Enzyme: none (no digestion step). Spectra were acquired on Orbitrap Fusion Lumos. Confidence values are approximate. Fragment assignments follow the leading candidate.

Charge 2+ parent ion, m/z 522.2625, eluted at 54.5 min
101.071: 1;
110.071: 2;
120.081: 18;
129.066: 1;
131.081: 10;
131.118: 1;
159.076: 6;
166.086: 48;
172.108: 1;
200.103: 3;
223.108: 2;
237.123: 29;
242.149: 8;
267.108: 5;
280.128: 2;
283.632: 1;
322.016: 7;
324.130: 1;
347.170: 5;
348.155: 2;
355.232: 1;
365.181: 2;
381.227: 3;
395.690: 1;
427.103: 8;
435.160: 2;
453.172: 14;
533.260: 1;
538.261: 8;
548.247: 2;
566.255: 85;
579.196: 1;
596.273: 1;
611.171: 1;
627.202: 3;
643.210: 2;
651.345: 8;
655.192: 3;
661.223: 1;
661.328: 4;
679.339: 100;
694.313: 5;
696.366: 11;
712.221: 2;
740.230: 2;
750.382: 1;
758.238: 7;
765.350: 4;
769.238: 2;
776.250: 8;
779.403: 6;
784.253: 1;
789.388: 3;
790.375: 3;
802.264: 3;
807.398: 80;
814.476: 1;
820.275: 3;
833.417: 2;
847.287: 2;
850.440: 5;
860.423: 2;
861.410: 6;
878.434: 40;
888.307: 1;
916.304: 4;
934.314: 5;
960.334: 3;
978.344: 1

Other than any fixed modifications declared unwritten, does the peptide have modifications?
No modification to report.

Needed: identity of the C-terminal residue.
F, that is, phenylalanine.

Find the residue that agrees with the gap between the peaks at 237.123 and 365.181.
A gap of 128.058 fits glutamine (Q), residue mass 128.059.

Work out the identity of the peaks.
y1 +F = 166.086, y2 +A = 237.123, y3 +Q = 365.181, b2 +HE = 267.108, b3 +G = 324.130, b4 +E = 453.172, b5 +I = 566.255, b5^2 = 283.632, b6 +L = 679.339, b7 +Q = 807.398, b8 +A = 878.434, y3-H2O = 347.170, y3-NH3 = 348.155, b4-H2O = 435.160, b5-H2O = 548.247, b6-H2O = 661.328, b7-H2O = 789.388, b7-NH3 = 790.375, b7-NH3^2 = 395.690, b8-H2O = 860.423, b8-NH3 = 861.410, a5 = 538.261, a6 = 651.345, a7 = 779.403, a8 = 850.440, internal QA-CO = 172.108, internal QA = 200.103, internal LQ = 242.149, internal ILQ = 355.232, imm. Q = 101.071, imm. H = 110.071, imm. F = 120.081

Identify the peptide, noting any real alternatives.
HEGEILQAF (confident, 99%)